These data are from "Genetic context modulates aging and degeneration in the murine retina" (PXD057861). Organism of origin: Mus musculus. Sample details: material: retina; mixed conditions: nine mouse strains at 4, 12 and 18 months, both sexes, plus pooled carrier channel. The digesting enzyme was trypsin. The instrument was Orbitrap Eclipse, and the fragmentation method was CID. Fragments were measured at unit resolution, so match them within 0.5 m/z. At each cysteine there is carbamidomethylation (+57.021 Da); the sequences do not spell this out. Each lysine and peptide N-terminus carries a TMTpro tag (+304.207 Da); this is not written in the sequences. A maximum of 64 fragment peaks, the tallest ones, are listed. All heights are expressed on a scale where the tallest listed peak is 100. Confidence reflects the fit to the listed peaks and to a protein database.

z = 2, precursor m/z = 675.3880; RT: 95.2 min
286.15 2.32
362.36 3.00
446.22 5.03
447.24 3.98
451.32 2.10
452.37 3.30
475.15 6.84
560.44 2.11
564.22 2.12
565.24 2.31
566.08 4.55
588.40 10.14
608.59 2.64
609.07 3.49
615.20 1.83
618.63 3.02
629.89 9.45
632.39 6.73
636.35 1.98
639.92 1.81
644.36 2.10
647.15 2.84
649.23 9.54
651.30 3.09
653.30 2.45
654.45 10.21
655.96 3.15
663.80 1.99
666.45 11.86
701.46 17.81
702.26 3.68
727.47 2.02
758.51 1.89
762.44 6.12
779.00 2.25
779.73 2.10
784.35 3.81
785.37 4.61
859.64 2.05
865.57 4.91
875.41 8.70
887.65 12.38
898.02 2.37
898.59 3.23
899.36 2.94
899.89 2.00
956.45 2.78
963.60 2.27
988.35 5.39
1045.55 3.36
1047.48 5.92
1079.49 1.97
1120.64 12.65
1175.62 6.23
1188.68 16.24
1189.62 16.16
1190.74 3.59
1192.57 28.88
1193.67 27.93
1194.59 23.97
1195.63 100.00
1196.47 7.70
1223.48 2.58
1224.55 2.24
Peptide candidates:
* GLLLWCQR: 0.99
Mods: only the fixed ones | Precursor error: +0.3 ppm | Bond coverage: 7 of 7 | Observed mass: 1348.761 Da | Residues the ladder does not order: none
Peak labels: 649.23 y4 | 762.44 y5 +L | 875.41 y6 +L | 362.36 b1 +G | 475.15 b2 +L | 588.40 b3 +L | 701.46 b4 +L | 887.65 b5 +W | 1047.48 b6 +C | 1175.62 b7 +Q | 286.15 y2-NH3 | 446.22 y3-NH3 | 560.44 a3 | 666.45 precursor-H2O++ | 702.26 b4 isotope